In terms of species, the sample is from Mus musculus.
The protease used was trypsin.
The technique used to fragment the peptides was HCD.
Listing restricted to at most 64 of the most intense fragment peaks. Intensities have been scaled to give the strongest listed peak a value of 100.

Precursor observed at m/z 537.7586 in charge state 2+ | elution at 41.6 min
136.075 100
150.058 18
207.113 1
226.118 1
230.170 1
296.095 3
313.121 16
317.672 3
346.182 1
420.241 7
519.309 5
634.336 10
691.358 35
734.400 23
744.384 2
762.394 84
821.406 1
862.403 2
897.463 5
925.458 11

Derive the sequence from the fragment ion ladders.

Neutral mass 1073.503 Da (precursor m/z 537.7586, 2+).

In the b series, reading runs from the N-terminus and begins at a proton (1.007):
b1 420.241: +419.234 = D with the terminal +304.21
b2 519.309: +99.068 = V
b3 634.336: +115.027 = D
b4 691.358: +57.022 = G
b5 762.394: +71.036 = A
b6 925.458: +163.064 = Y
(MH+ - H2O) less the final b ion: 131.04 = M

(+304.21)-DVDGAYM matches; calculated mass 1073.502 Da.

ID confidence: 99%
Peak annotations:
150.058: y1
313.121: y2
420.241: b1
519.309: b2
634.336: b3
691.358: b4
762.394: b5
925.458: b6
744.384: b5-18
734.400: a5
897.463: a6
136.075: imm Y